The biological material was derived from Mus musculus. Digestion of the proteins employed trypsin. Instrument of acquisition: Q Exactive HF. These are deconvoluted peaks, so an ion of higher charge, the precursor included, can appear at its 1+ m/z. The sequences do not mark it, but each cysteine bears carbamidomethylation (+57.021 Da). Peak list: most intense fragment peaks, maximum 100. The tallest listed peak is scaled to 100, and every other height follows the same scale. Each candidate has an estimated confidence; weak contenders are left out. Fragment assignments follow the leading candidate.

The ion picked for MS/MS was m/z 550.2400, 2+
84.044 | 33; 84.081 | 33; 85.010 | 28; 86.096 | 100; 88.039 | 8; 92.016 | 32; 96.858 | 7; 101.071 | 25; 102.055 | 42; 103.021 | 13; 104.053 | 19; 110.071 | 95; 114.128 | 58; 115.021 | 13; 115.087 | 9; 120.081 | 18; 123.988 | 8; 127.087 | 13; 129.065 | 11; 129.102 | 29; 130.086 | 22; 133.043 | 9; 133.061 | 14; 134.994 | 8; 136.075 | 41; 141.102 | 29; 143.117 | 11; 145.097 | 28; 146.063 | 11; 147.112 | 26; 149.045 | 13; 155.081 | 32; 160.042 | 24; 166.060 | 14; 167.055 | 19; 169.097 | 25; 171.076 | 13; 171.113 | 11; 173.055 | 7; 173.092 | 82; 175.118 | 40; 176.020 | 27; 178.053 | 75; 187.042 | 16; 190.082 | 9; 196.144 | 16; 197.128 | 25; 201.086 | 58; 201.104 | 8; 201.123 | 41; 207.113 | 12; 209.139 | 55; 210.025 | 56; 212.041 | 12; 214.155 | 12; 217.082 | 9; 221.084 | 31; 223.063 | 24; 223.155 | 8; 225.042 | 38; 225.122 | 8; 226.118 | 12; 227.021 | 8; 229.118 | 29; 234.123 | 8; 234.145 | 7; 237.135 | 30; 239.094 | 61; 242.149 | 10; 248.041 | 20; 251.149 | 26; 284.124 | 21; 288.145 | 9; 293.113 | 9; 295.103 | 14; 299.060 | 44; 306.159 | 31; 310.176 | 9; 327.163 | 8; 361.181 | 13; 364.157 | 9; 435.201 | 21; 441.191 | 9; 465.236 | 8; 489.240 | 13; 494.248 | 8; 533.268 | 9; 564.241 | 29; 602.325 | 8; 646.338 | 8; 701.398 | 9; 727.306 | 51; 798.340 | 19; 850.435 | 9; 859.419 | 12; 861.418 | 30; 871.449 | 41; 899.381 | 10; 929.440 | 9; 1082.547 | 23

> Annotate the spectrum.
imm. E-18	84.044
imm. E	102.055
imm. M	104.053
imm. Y	136.075
a2	173.092
y1	175.118
b2	201.086
b3-18	284.124
y2	306.159
y5(2+)	364.157
y3	435.201
y7-18(2+)	441.191
y4	564.241
y5	727.306
y6	798.340

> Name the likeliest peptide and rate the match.
1. AETAYEEMR (0.99)

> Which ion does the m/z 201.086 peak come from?
The ion b2 accounts for m/z 201.086: the first 2 residues (AE), charge 1+.

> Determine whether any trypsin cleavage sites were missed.
No missed cleavages.